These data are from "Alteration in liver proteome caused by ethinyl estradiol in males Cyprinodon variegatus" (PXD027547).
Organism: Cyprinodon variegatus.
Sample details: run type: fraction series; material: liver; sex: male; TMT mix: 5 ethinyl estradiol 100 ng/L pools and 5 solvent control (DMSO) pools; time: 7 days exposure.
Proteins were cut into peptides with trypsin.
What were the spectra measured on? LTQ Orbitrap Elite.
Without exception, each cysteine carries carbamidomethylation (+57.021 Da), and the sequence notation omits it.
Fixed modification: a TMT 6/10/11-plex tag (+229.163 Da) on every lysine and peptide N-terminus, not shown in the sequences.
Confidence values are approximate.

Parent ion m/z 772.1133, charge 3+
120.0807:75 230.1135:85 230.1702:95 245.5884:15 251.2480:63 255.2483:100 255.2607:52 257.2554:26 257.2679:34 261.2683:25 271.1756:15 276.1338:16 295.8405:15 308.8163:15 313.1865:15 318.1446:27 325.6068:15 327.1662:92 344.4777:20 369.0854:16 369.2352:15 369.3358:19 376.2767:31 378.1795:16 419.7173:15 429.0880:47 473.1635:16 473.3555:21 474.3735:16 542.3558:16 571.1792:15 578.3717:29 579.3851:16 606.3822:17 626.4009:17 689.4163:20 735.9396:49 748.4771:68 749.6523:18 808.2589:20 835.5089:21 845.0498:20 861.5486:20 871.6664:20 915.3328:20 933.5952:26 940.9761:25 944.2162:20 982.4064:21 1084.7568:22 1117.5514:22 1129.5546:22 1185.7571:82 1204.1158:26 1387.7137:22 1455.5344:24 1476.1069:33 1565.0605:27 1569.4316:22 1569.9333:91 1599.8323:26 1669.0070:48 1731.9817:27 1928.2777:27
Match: VETGVLKPGMVVTFAPPN
Match probability: 40%
Other candidates: anything else, 60%
Observed mass: 2313.318 Da
Ions assigned:
120.0807  imm. F
230.1135  y2
230.1702  whole tag
327.1662  y3
735.9396  b10++
1129.5546  y11
1185.7571  b7
1569.9333  b11
1669.0070  b12